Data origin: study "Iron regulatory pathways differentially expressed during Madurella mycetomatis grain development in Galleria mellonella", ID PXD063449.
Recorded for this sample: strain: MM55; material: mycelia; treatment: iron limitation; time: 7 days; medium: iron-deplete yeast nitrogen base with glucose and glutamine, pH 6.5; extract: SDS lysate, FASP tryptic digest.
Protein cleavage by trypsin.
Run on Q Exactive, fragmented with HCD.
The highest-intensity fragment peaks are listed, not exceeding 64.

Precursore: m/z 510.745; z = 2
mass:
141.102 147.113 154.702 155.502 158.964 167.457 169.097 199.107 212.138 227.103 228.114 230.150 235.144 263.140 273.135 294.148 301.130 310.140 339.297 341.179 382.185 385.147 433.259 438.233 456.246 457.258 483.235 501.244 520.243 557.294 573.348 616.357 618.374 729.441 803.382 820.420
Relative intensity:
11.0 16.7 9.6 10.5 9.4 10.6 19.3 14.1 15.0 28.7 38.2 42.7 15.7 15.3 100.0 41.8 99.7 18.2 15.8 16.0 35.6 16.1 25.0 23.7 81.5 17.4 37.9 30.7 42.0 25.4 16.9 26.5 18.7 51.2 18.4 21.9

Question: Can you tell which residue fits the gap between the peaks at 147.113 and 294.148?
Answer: The spacing of 147.035 matches methionine (M) with oxidation, whose residue mass is 147.035.

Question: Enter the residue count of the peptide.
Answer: 8 residues.

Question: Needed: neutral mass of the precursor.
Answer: Applying (m/z − 1.00728) × 2 yields 1019.475 Da.

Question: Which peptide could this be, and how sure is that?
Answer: HYVTPEM[Oxidation]K
Estimated probability: 0.98
Runners-up: none found

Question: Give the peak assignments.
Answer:
y1 147.11
y2 294.15
y4 520.24
b2 301.13
b4 501.24
y2-CH4SO 230.15
y4-CH4SO 456.25
y5-CH4SO 557.29
b3-H2O 382.19
b4-H2O 483.24
a2 273.14

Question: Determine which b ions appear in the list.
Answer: b2 and b4.

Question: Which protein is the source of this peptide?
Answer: Ran-specific GTPase-activating protein 1 (MMYC01_207485, A0A175VXM7), residues 170 to 177.

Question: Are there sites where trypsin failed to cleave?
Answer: The peptide contains none.

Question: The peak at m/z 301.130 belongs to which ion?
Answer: Peak m/z 301.130 -> b2: the first 2 residues (HY), charge 1+.